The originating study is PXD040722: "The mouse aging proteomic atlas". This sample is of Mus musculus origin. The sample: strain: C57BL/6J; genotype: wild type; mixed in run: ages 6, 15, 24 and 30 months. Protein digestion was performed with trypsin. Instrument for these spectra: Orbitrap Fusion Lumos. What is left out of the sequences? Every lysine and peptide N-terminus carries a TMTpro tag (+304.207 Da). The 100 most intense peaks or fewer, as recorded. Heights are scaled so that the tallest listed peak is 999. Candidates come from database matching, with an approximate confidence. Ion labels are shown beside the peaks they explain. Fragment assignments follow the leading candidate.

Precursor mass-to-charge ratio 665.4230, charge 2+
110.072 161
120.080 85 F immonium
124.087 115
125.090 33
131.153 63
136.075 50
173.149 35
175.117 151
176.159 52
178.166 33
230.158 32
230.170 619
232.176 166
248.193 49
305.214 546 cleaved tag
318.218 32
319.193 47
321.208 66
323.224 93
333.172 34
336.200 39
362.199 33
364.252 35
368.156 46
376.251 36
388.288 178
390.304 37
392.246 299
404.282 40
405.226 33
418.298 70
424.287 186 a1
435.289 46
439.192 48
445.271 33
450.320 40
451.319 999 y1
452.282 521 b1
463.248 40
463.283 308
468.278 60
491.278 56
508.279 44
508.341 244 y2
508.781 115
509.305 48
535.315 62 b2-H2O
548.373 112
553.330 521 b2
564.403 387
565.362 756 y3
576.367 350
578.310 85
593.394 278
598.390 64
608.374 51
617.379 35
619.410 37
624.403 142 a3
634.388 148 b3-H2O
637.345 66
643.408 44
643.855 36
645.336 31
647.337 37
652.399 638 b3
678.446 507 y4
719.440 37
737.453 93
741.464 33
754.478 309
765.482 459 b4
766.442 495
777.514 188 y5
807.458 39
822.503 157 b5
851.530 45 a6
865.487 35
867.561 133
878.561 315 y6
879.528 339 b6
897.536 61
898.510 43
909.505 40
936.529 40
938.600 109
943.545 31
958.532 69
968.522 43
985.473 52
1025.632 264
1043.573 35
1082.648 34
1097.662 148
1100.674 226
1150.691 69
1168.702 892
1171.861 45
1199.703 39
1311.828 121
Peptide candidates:
1) FTVLGGK, probability 0.99
Modifications: only the fixed ones
Share of listed intensity explained: 44%
Protein match: ATP-dependent zinc metalloprotease YME1L1 (Yme1l1, O88967)
Neutral mass: 1328.831 Da
Stretches of unproven order: none